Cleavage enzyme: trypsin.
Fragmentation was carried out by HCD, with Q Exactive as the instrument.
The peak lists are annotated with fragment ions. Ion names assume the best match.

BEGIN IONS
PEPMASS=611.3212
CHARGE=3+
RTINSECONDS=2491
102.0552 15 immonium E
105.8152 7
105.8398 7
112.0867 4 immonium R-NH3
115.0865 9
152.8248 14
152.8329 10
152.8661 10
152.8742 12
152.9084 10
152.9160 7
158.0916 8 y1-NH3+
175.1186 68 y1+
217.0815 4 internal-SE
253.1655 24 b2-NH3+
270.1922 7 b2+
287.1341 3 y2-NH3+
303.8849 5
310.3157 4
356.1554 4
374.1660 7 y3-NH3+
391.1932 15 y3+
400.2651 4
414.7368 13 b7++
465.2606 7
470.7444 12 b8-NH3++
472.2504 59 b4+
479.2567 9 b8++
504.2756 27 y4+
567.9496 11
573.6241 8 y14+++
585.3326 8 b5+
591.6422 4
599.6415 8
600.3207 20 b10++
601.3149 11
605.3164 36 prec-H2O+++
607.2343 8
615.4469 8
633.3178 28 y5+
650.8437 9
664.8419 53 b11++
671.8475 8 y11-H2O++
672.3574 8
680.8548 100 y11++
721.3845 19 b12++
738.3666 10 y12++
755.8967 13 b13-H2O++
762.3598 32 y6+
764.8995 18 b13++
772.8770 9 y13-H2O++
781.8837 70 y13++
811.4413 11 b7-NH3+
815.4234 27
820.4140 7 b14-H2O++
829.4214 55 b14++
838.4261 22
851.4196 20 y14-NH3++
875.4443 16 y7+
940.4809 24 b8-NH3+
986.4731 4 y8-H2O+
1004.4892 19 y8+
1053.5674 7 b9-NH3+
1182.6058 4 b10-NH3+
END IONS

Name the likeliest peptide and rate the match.
LRSDLSRELEEISER
How sure: 99%